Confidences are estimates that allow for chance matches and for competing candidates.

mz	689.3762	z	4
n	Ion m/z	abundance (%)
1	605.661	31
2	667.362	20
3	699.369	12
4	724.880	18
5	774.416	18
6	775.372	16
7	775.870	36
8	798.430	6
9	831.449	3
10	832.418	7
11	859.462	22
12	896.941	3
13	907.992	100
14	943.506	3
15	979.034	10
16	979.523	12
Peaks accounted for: 605.66: y_17^3, 667.36: y_12^2, 699.37: b_7, 724.88: y_13^2, 774.42: y_14^2, 798.43: b_8, 859.46: y_16^2, 907.99: y_17^2, 943.51: y_18^2, 979.03: y_19^2
First choice: TIQADGLVAAPGLVDLGVSLREPGYSR, favoured, 65% / TLQADGLVAAPGLVDLGVSLREPGYSR, outside chance, 20%
I/L variants: identical fragment masses.
Measured neutral mass: 2753.476 Da

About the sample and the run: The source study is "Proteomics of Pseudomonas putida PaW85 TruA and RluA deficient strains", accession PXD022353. Species of origin: Pseudomonas putida KT2440. Sample conditions: strain: PaW85 (KT2440 isogenic); material: whole cells; genotype: rluA deletion; medium: M9 glucose + casamino acids; time: mid-log phase. The peptides come from proteins digested with trypsin. Recorded on LTQ Orbitrap XL.